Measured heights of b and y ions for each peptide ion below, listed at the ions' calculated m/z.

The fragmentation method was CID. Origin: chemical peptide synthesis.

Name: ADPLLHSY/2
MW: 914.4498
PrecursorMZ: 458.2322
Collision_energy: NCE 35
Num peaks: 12
182.081 20 y1
187.071 60 b2
269.113 10 y2
365.200 999 y6^2+
367.695 10 b7^2+
397.208 10 b4
406.172 20 y3
510.292 20 b5
519.256 20 y4
647.351 10 b6
729.393 170 y6
734.383 10 b7

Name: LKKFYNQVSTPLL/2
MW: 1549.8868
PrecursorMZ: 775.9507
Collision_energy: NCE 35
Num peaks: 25
242.186 50 b2
245.186 10 y2
342.239 599 y3
370.281 20 b3
443.286 140 y4
511.295 30 b8^2+
517.350 80 b4
530.318 60 y5
554.811 20 b9^2+
605.335 80 b10^2+
629.387 90 y6
653.861 50 b11^2+
680.413 190 b5
710.403 999 b12^2+
719.409 200 y12^2+
757.445 450 y7
794.456 70 b6
871.488 50 y8
922.515 230 b7
1021.583 440 b8
1034.552 40 y9
1108.615 230 b9
1181.620 80 y10
1209.663 969 b10
1309.715 110 y11

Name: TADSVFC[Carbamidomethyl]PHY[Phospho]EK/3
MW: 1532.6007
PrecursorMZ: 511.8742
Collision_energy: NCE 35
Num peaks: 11
173.092 60 b2
288.119 30 b3
375.151 10 b4
457.167 30 y6^2+
474.219 30 b5
530.702 150 y7^2+
580.236 50 y8^2+
623.752 100 y9^2+
681.265 999 y10^2+
716.784 40 y11^2+
753.297 20 y5

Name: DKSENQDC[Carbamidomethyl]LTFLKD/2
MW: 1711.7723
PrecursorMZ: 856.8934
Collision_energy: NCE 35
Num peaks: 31
244.129 10 b2
262.140 150 y2
331.161 30 b3
375.224 140 y3
460.204 70 b4
522.292 230 y4
570.274 40 y9^2+
574.247 70 b5
596.251 30 b10^2+
623.340 250 y5
627.295 40 y10^2+
669.785 90 b11^2+
691.816 20 y11^2+
702.305 100 b6
726.327 140 b12^2+
735.332 120 y12^2+
736.424 110 y6
790.375 220 b13^2+
799.380 999 y13^2+
817.332 519 b7
896.455 470 y7
977.363 60 b8
1011.482 230 y8
1090.447 180 b9
1139.540 110 y9
1191.495 240 b10
1253.583 260 y10
1338.563 270 b11
1382.626 80 y11
1451.647 579 b12
1469.658 360 y12

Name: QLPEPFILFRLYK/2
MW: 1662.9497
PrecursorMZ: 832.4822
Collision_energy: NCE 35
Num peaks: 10
579.361 37 y4
598.863 222 y9^2+
712.366 999 b6
726.430 37 y5
759.429 92 b12^2+
768.453 37 y12^2+
839.514 74 y6
952.598 37 y7
1196.719 148 y9
1422.814 222 y11

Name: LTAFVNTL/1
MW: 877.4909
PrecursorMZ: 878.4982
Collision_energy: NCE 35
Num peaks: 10
286.176 22 b3
347.193 56 y3
433.245 168 b4
446.261 135 y4
532.313 842 b5
593.329 247 y5
646.356 719 b6
664.366 213 y6
747.404 999 b7
765.414 56 y7

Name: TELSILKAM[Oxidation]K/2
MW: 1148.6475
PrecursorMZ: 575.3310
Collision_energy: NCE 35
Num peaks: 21
231.098 380 b2
294.148 40 y2
344.182 120 b3
360.228 30 y6^2+
365.185 190 y3
403.744 90 y7^2+
428.761 140 b8^2+
431.214 70 b4
460.286 999 y8^2+
493.280 260 y4
502.278 10 b9^2+
524.807 60 y9^2+
544.298 889 b5
606.364 490 y5
657.382 50 b6
719.448 260 y6
785.477 30 b7
806.480 659 y7
856.514 100 b8
919.565 410 y8
1003.549 100 b9

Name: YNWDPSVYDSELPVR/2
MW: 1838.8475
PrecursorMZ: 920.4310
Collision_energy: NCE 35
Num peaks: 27
278.114 50 b2
371.240 180 y3
464.193 60 b3
484.324 90 y4
579.220 280 b4
613.367 20 y5
631.325 100 y11^2+
676.273 10 b5
688.838 30 y12^2+
700.399 170 y6
763.305 40 b6
781.878 180 y13^2+
815.426 140 y7
838.899 30 y14^2+
862.373 280 b7
978.489 509 y8
1025.436 70 b8
1077.557 60 y9
1140.463 100 b9
1164.589 60 y10
1227.495 20 b10
1261.642 999 y11
1356.538 50 b11
1376.669 240 y12
1469.622 170 b12
1562.749 50 y13
1665.743 50 b14

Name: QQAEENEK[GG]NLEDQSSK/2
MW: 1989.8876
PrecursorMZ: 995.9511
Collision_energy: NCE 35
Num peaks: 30
321.177 170 y3
449.235 619 y4
564.262 829 y5
581.789 10 y9^2+
586.247 20 b5
693.305 639 y6
703.331 90 y11^2+
714.323 20 b11^2+
767.853 360 y12^2+
806.389 410 y7
829.332 40 b7
832.374 170 y13^2+
867.892 330 y14^2+
879.382 20 b14^2+
920.432 999 y8
922.898 90 b15^2+
931.922 50 y15^2+
1071.470 60 b8
1162.570 490 y9
1185.513 50 b9
1291.612 300 y10
1298.597 70 b10
1405.655 490 y11
1427.640 90 b11
1534.698 170 y12
1542.667 90 b12
1663.741 50 y13
1670.725 30 b13
1734.778 120 y14
1757.757 30 b14

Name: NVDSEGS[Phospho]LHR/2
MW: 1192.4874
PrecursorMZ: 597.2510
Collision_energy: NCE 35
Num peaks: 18
175.119 40 y1
214.119 310 b2
312.178 170 y2
329.146 180 b3
416.178 60 b4
425.262 90 y3
433.182 70 y7^2+
490.695 360 y8^2+
510.195 30 b9^2+
540.229 999 y9^2+
545.220 160 b5
649.282 170 y5
769.240 10 b7
778.324 40 y6
865.356 260 y7
882.324 689 b8
980.383 420 y8
1019.383 90 b9